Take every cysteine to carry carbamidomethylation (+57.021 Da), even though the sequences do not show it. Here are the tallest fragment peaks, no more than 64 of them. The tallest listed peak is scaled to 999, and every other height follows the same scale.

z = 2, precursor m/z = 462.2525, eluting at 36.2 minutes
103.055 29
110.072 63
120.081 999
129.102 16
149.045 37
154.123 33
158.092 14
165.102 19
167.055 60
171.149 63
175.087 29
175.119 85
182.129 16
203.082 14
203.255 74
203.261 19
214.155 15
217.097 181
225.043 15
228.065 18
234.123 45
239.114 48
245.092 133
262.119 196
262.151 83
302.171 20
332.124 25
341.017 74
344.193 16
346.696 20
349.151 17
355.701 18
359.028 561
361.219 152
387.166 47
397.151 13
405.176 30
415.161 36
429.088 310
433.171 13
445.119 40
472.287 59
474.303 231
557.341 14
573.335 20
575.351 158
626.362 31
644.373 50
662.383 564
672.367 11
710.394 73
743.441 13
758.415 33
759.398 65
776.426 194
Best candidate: FNSTLVSR (99%)
PTMs: none
Molecular formula: C40H66N12O13
Monoisotopic mass: 922.4872 Da
Error: +3.5 ppm
Share of listed intensity explained: 60%
Bond coverage: 7 of 7
From protein: Paternally-expressed gene 3 protein (PEG3, Q9GZU2)
Assignments:
- 175.119: y1 +R
- 262.151: y2 +S
- 361.219: y3 +V
- 474.303: y4 +L
- 575.351: y5 +T
- 662.383: y6 +S
- 776.426: y7 +N
- 262.119: b2 +FN
- 349.151: b3 +S
- 158.092: y1-NH3
- 344.193: y3-NH3
- 557.341: y5-H2O
- 644.373: y6-H2O
- 758.415: y7-H2O
- 759.398: y7-NH3
- 245.092: b2-NH3
- 332.124: b3-NH3
- 433.171: b4-NH3
- 234.123: a2
- 302.171: int. STL
- 120.081: Imm-F

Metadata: The sample derives from Homo sapiens. Sample conditions: strain: U2OS; material: cells; method: Q Exactive HF; fraction: F4. Proteins were proteolysed with trypsin. How were the ions fragmented? By HCD.